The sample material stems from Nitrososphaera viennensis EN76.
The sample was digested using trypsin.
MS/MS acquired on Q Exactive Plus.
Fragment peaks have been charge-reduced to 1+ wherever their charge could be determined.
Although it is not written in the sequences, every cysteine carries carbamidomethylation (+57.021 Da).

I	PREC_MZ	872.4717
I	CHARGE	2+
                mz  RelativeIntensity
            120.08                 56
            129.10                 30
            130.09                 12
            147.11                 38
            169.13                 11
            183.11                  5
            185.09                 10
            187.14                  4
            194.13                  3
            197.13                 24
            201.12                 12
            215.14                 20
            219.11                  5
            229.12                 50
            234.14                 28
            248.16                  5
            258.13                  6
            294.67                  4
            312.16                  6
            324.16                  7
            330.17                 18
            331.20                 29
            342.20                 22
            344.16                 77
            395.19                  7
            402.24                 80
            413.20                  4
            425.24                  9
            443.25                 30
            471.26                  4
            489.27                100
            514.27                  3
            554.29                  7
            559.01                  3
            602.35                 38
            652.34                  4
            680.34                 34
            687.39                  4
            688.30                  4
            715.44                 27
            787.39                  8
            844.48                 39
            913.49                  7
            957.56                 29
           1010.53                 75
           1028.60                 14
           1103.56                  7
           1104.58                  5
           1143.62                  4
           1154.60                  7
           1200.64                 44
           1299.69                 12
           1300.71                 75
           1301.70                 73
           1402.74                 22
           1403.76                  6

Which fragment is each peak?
[(147.11, "y(1) +K"), (234.14, "y(2) +S"), (402.24, "y(4) +PA"), (489.27, "y(5) +S"), (602.35, "y(6) +I"), (715.44, "y(7) +I"), (844.48, "y(8) +E"), (957.56, "y(9) +L"), (1028.60, "y(10) +A"), (1143.62, "y(11) +D"), (1200.64, "y(12) +G"), (1301.70, "y(13) +T"), (1402.74, "y(14) +T"), (229.12, "b(2) +LD"), (342.20, "b(3) +I"), (443.25, "b(4) +T"), (129.10, "y(1)-H2O"), (130.09, "y(1)-NH3"), (471.26, "y(5)-H2O"), (425.24, "b(4)-H2O"), (201.12, "a(2)"), (185.09, "SP internal"), (187.14, "IT-CO internal"), (197.13, "IT-H2O internal"), (215.14, "IT internal"), (312.16, "DIT-H2O internal"), (330.17, "DIT internal")]

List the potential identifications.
{"LDITTGDALEIISPASK": "almost certain, 99%"}

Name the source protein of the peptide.
Cell division cycle protein 48 (cdc48-3, A0A060HPG6), residues 35 to 51.

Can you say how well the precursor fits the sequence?
The theoretical value, m/z 872.4724, yields a relative error of -0.8 ppm.